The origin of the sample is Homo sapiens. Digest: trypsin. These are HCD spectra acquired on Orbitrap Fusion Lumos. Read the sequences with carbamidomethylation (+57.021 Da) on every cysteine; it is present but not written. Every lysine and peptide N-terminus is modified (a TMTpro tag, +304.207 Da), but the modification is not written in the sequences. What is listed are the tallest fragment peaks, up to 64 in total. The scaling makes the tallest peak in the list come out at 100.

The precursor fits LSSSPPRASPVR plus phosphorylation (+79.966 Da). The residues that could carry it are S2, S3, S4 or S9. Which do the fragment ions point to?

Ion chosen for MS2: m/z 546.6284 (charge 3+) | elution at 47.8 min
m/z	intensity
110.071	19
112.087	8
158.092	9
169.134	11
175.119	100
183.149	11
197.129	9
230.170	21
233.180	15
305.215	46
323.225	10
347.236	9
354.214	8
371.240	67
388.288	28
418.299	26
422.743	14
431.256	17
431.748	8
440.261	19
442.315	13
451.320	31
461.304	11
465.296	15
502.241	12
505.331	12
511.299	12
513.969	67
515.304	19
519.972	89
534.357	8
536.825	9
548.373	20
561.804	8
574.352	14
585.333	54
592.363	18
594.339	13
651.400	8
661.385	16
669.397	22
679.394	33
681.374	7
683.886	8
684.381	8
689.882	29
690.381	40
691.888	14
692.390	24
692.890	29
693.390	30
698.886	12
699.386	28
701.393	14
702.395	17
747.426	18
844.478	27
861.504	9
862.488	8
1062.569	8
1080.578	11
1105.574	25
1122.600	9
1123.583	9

The modification resides on S9; written in full, LSSSPPRAS(+79.97)PVR. Judged by b7^2+ at 515.304 and b4 at 679.394, the fit is to S9 and not to S4. S9 fits b7^2+ at 515.304, b3 at 592.363 and b4 at 679.394; the alternative, S3, fails to. The fragment evidence, b7^2+ at 515.304, b3 at 592.363 and b4 at 679.394, agrees with S9 but not with S2.

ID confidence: 0.99
Peaks accounted for:
175.119  y1
371.240  y3
513.969  p-H3PO4^3+
585.333  b9-H3PO4^2+
305.215  intact tag
679.394  b4
418.299  b1
440.261  y4-H3PO4
515.304  b7^2+
592.363  b3
431.256  y8-H3PO4^2+
661.385  b4-H2O
574.352  b3-H2O
511.299  y5-H3PO4
505.331  b2
1122.600  y11-H3PO4
158.092  y1-NH3
861.504  y8-H3PO4
651.400  a4
112.087  imm(R-NH3)
354.214  y3-NH3
561.804  y11-H3PO4^2+